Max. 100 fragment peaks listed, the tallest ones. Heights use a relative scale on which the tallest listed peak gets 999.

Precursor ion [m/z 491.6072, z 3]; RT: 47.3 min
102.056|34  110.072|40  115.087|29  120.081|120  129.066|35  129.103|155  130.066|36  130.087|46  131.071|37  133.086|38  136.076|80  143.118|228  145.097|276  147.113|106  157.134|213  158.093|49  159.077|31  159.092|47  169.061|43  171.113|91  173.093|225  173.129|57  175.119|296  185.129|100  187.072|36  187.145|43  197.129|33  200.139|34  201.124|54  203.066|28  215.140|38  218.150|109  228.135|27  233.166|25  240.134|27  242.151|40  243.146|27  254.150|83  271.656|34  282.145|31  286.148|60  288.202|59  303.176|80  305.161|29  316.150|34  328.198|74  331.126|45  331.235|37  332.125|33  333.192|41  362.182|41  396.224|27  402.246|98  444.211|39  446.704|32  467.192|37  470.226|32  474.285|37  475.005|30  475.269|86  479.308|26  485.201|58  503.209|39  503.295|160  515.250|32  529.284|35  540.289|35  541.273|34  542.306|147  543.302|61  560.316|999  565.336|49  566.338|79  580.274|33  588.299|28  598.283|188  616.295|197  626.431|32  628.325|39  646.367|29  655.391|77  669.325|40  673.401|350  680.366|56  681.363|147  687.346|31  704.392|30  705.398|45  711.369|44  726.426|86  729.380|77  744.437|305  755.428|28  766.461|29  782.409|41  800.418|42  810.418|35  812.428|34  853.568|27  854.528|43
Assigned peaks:
m/z 175.119: y1
m/z 303.176: y2
m/z 402.246: y3
m/z 503.295: y4
m/z 560.316: y5
m/z 673.401: y6
m/z 744.437: y7
m/z 173.093: b2
m/z 616.295: b7
m/z 729.380: b8
m/z 800.418: b9
m/z 158.093: y1-17
m/z 286.148: y2-17
m/z 243.146: y4-18^2
m/z 542.306: y5-18
m/z 271.656: y5-18^2
m/z 655.391: y6-18
m/z 328.198: y6-18^2
m/z 726.426: y7-18
m/z 470.226: b5-18
m/z 598.283: b7-18
m/z 711.369: b8-18
m/z 782.409: b9-18
m/z 145.097: a2
m/z 588.299: a7
m/z 129.066: internal AG
m/z 143.118: internal GI-28
m/z 157.134: internal AL-28
m/z 159.077: internal GT
m/z 171.113: internal GI
m/z 173.129: internal LS-28
m/z 185.129: internal AL
m/z 187.072: internal DA
m/z 200.139: internal VQ-28
m/z 201.124: internal LS
m/z 203.066: internal SD
m/z 228.135: internal VQ
m/z 242.151: internal AGI
m/z 316.150: internal LSD
m/z 331.126: internal SDAG
Sequence: TALSDAGIALGTVQR [0.99]
Modified residues: none | Explained intensity: 64% | Cleavages seen: 9 of 14 | Protein's organism: Frankia alni | Residues the ladder does not order: T1-A2, L3-G7

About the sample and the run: Organism(s): Frankia alni ACN14a. Sample conditions: strain: ACN14a. Digestion enzyme: trypsin. Spectra from Q Exactive.